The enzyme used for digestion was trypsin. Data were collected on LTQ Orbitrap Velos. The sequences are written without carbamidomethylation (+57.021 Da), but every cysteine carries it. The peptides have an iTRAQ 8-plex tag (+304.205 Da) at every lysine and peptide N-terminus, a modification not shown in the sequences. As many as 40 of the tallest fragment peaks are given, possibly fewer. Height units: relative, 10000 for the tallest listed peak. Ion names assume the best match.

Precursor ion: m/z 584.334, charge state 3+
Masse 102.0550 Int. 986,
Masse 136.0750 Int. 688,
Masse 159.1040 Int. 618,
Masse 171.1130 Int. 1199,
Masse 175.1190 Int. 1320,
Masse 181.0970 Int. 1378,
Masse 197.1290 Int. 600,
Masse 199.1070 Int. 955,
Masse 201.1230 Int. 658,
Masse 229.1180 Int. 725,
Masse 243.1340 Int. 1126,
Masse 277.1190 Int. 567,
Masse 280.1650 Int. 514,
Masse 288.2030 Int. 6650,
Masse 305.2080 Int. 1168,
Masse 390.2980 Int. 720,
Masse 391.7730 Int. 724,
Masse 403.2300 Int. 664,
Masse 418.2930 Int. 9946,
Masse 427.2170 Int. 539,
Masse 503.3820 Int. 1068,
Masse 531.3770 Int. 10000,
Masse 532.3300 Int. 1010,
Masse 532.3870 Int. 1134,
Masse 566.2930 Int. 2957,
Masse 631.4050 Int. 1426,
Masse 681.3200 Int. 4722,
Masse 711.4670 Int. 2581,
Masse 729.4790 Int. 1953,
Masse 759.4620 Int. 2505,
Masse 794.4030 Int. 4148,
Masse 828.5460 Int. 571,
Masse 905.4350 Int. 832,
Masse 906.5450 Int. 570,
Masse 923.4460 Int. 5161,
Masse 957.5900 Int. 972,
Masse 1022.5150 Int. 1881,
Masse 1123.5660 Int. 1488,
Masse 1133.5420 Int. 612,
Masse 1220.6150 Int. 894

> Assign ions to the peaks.
y1 (175.1190); y2 (288.2030); y3 (403.2300); y4 (566.2930); y5 (681.3200); y6 (794.4030); y7 (923.4460); y8 (1022.5150); y9 (1123.5660); y10 (1220.6150); b1 (418.2930); b2 (531.3770); b4 (729.4790); b5 (828.5460); b6 (957.5900); y7-H2O (905.4350); b4-H2O (711.4670); a1 (390.2980); a2 (503.3820); internal-PT-CO (171.1130); internal-PT-H2O (181.0970); internal-PT (199.1070); internal-TV (201.1230); internal-VE (229.1180); internal-EI (243.1340); internal-PTVE (427.2170); imm E (102.0550); imm Y (136.0750)

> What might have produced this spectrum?
- LLPTVEIDYDLR 0.99

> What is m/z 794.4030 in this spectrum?
The signal at m/z 794.4030 is annotated y6: the last 6 residues (IDYDLR), charge 1+.

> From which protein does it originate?
Mg-protoporphyrin IX chelatase (chlI, A0A6B9XTZ5), residues 262 to 273.

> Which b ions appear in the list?
b1, b2, b4, b5 and b6.